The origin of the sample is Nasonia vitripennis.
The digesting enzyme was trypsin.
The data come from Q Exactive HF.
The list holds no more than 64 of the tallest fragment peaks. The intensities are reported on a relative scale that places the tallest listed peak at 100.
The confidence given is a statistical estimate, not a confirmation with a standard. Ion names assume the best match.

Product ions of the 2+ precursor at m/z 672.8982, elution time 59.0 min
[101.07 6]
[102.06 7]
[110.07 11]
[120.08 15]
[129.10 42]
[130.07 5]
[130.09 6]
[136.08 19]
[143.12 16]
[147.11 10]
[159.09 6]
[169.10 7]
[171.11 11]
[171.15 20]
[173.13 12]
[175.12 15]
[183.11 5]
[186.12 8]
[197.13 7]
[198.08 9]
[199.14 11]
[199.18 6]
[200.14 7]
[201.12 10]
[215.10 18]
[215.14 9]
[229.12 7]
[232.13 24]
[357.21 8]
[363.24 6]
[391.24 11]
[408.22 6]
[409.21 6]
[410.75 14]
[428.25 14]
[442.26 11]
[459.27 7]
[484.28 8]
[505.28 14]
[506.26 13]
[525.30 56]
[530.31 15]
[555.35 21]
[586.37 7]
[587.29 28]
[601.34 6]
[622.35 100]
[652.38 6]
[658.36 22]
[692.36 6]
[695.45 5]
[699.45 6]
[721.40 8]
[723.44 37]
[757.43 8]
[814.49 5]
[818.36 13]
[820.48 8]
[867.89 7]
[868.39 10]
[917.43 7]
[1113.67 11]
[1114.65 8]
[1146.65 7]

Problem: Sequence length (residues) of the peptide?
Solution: Residues: 13.

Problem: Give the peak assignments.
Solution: 232.13 = y2; 428.25 = y4; 525.30 = y5; 622.35 = y6; 1146.65 = y11; 199.14 = b2; 442.26 = b4; 555.35 = b5; 723.44 = b7; 820.48 = b8; 410.75 = b8²⁺; 459.27 = b9²⁺; 1113.67 = b11; 215.10 = y2-NH3; 171.15 = a2; 695.45 = a7; 169.10 = PA internal; 197.13 = PV internal; 201.12 = DL-CO internal; 229.12 = DL internal; 357.21 = KDL internal; 408.22 = PPVN internal; 505.28 = PPPVN internal

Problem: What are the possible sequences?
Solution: {"VVKDLPAPPPVNV": "99%"}

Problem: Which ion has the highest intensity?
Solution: The signal at m/z 622.35 is annotated y6: the last 6 residues (PPPVNV), charge 1+.